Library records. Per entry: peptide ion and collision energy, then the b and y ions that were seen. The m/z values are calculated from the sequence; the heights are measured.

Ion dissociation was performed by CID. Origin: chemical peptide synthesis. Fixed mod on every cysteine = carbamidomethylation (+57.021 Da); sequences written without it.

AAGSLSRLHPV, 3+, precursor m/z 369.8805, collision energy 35
118.086 : 1 y1; 143.081 : 71 b2; 200.103 : 3 b3; 215.139 : 25 y2; 233.145 : 1 y4²⁺; 287.135 : 2 b4; 311.195 : 4 y5²⁺; 322.180 : 1 b7²⁺; 352.198 : 9 y3; 354.711 : 15 y6²⁺;
378.722 : 1 b8²⁺; 400.219 : 1 b5; 411.253 : 13 y7²⁺; 447.251 : 17 b9²⁺; 454.769 : 18 y8²⁺; 465.282 : 2 y4; 483.280 : 999 y9²⁺; 487.251 : 1 b6; 495.778 : 2 b10²⁺; 518.799 : 131 y10²⁺;
621.383 : 1 y5; 643.352 : 1 b7; 708.415 : 1 y6; 756.436 : 1 b8; 821.499 : 1 y7; 893.495 : 1 b9; 908.531 : 1 y8

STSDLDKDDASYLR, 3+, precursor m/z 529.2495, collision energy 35
175.119 : 8 y1; 189.087 : 65 b2; 226.137 : 6 y3²⁺; 269.653 : 27 y4²⁺; 276.119 : 3 b3; 288.203 : 44 y2; 305.171 : 15 y5²⁺; 374.180 : 5 b7²⁺; 391.146 : 15 b4; 420.198 : 9 y7²⁺;
431.693 : 18 b8²⁺; 451.266 : 96 y3; 484.246 : 28 y8²⁺; 489.207 : 54 b9²⁺; 504.230 : 25 b5; 538.298 : 198 y4; 541.759 : 79 y9²⁺; 568.241 : 52 b11²⁺; 598.301 : 83 y10²⁺; 609.336 : 56 y5;
619.257 : 17 b6; 649.773 : 14 b12²⁺; 655.815 : 108 y11²⁺; 699.331 : 999 y12²⁺; 706.315 : 13 b13²⁺; 724.362 : 22 y6; 747.352 : 8 b7; 749.855 : 11 y13²⁺; 839.389 : 8 y7; 862.379 : 10 b8;
967.484 : 1 y8; 977.406 : 15 b9; 1048.443 : 11 b10; 1082.511 : 1 y9; 1135.475 : 2 b11

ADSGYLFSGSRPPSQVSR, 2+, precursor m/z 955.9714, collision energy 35
274.103 : 1 b3; 361.219 : 3 y3; 489.278 : 3 y4; 494.188 : 5 b5; 507.278 : 3 y9²⁺; 571.267 : 2 b11²⁺; 576.310 : 6 y5; 579.305 : 8 y11²⁺; 607.272 : 7 b6; 652.839 : 6 y12²⁺;
668.320 : 3 b13²⁺; 673.363 : 6 y6; 709.381 : 8 y13²⁺; 770.416 : 137 y7; 790.913 : 6 y14²⁺; 819.423 : 25 y15²⁺; 825.400 : 11 b16²⁺; 841.373 : 11 b8; 862.939 : 999 y16²⁺; 898.394 : 6 b9;
920.453 : 28 y17²⁺; 926.517 : 45 y8; 985.426 : 5 b10; 1013.549 : 3 y9; 1070.570 : 4 y10; 1141.527 : 91 b11; 1157.602 : 6 y11; 1238.580 : 7 b12; 1304.671 : 2 y12; 1335.633 : 2 b13;
1417.755 : 2 y13; 1422.665 : 4 b14; 1550.723 : 8 b15; 1580.818 : 1 y14; 1637.839 : 1 y15; 1649.792 : 2 b16; 1736.824 : 7 b17